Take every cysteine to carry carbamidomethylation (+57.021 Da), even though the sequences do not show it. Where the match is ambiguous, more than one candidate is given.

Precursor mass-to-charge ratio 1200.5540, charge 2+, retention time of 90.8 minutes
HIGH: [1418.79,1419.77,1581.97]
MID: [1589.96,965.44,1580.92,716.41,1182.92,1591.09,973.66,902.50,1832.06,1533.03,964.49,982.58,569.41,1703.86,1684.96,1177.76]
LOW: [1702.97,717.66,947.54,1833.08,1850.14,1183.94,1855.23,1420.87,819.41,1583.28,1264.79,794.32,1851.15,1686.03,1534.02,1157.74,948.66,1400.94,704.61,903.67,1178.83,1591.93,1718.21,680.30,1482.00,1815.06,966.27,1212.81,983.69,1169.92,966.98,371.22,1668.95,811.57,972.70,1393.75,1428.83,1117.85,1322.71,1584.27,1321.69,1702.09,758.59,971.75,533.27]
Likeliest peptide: DGNTYFLGNPGSGFAGEFPTPVR
How sure: good
Modified residues: none | Calculated monoisotopic mass: 2399.1182 Da | Precursor error: -10.3 ppm | Cleavages seen: 12 of 22 | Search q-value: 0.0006 | Measured neutral mass: 2399.093 Da | Specificity: one end was not made by the enzyme
Fragment assignments: 569.41 y5 | 716.41 y6 | 902.50 y8 | 973.66 y9 | 1177.76 y11 | 1264.79 y12 | 1321.69 y13 | 1418.79 y14 | 1533.03 y15 | 1589.96 y16 | 1702.97 y17 | 1850.14 y18 | 811.57 b7 | 982.58 b9 | 1684.96 b17 | 1400.94 y14-H2O | 533.27 b5-H2O | 680.30 b6-H2O | 794.32 b7-NH3 | 964.49 b9-H2O | 965.44 b9-NH3 | 1815.06 b18-NH3 | 1832.06 b18 or y18-H2O | 903.67 y8 iso1 | 966.27 b9-NH3 iso1 | 983.69 b9 iso1 | 1178.83 y11 iso1 | 1322.71 y13 iso1 | 1419.77 y14 iso1 | 1534.02 y15 iso1 | 1591.09 y16 iso1 | 1703.86 y17 iso1 | 1851.15 y18 iso1

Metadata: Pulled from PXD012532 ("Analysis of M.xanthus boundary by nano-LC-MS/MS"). Species sampled: Myxococcus xanthus DK 1622. Experimental condition: strain: DK1622; material: colony cells from interaction zone; medium: CTT agar (1.5%); pairing: wild type with wild type (non-boundary); genotype: wild type. Protease used: trypsin. For these measurements the instrument was LTQ Orbitrap Velos and fragmentation was done by CID. The fragment scans are low resolution (about ±0.5 m/z).